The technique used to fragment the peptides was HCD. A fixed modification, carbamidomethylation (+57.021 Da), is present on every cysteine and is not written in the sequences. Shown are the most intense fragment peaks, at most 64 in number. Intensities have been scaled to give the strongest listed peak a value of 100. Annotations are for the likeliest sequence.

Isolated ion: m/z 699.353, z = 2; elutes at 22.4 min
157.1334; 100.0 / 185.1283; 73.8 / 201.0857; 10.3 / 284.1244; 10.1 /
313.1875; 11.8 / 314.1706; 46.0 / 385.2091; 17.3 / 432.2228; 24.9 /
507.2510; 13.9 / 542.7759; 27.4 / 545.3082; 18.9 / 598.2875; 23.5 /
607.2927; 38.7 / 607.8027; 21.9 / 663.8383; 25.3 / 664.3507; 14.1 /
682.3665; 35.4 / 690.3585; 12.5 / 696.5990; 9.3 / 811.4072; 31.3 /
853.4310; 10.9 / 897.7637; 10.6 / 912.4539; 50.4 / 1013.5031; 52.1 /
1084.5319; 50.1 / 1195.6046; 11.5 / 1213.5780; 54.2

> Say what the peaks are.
{"157.1334": "a2", "185.1283": "b2", "201.0857": "int(EA)", "314.1706": "b3", "385.2091": "b4", "432.2228": "y3", "507.2510": "y8++", "542.7759": "y9++", "545.3082": "y4", "598.2875": "y10-H2O++", "607.2927": "y10++", "663.8383": "y11++", "664.3507": "y5-H2O", "682.3665": "y5", "690.3585": "prec-H2O++", "811.4072": "y6", "912.4539": "y7", "1013.5031": "y8", "1084.5319": "y9", "1213.5780": "y10"}

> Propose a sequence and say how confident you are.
{"ALEATTEHIRQE": "confident"}

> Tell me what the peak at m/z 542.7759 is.
The ion y9++ accounts for m/z 542.7759: the last 9 residues (ATTEHIRQE), charge 2+.